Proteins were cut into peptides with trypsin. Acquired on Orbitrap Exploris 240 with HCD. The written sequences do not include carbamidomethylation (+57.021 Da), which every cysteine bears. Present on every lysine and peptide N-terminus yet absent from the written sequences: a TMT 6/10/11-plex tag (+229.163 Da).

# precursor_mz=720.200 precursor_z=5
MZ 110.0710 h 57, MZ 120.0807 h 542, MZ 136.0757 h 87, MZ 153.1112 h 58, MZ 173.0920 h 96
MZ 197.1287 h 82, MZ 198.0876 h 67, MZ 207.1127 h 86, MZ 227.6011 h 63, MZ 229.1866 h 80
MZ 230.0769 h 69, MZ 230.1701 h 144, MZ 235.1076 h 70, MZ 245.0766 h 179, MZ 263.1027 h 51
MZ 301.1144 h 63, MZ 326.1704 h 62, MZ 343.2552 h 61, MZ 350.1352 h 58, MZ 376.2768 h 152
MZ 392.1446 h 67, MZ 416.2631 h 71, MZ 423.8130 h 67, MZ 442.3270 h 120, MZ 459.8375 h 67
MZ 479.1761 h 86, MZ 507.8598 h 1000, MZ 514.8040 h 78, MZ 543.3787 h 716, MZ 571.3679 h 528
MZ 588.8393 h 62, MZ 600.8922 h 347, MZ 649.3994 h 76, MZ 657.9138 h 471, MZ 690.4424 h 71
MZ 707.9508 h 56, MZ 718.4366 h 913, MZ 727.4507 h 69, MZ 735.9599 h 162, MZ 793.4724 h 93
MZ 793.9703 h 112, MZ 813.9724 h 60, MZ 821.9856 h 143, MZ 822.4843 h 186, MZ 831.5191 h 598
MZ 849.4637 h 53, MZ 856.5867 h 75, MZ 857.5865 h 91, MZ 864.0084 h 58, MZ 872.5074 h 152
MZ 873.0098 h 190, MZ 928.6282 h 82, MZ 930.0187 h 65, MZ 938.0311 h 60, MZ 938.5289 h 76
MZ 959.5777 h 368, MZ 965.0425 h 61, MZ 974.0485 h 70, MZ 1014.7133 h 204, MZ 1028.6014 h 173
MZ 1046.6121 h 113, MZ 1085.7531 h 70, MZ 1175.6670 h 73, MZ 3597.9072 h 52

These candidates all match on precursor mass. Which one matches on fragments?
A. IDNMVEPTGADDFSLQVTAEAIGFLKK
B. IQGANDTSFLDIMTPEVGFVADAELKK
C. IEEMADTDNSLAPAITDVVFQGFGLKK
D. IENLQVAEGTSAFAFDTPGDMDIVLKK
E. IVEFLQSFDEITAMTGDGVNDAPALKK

Chosen: E (IVEFLQSFDEITAMTGDGVNDAPALKK).

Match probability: 0.90
Peaks accounted for: 507.8598 = y5²⁺, 718.4366 = b4, 543.3787 = y6²⁺, 831.5191 = b5, 120.0807 = imm F, 571.3679 = b3, 657.9138 = y8²⁺, 959.5777 = b6, 600.8922 = y7²⁺, 1014.7133 = y5, 873.0098 = y13²⁺ isotope, 822.4843 = y12²⁺ isotope, 245.0766 = DE internal, 1028.6014 = b7-H2O, 735.9599 = y10²⁺, 872.5074 = y13²⁺, 376.2768 = y1, 230.1701 = intact tag, 821.9856 = y12²⁺, 442.3270 = b2, 1046.6121 = b7, 793.9703 = y11²⁺ isotope, 173.0920 = TA internal, 793.4724 = y11²⁺, 207.1127 = SF-CO internal, 479.1761 = SFDE internal, 649.3994 = y8-NH3²⁺, 938.5289 = y14²⁺ isotope, 1175.6670 = b8-H2O, 690.4424 = a4, 1085.7531 = y6, 235.1076 = SF internal, 230.0769 = ND internal, 727.4507 = y10-NH3²⁺, 392.1446 = FDE internal, 423.8130 = y3²⁺, 301.1144 = NDA internal, 343.2552 = b1, 965.0425 = y15-NH3²⁺, 938.0311 = y14²⁺, 350.1352 = SFD internal, 263.1027 = FD internal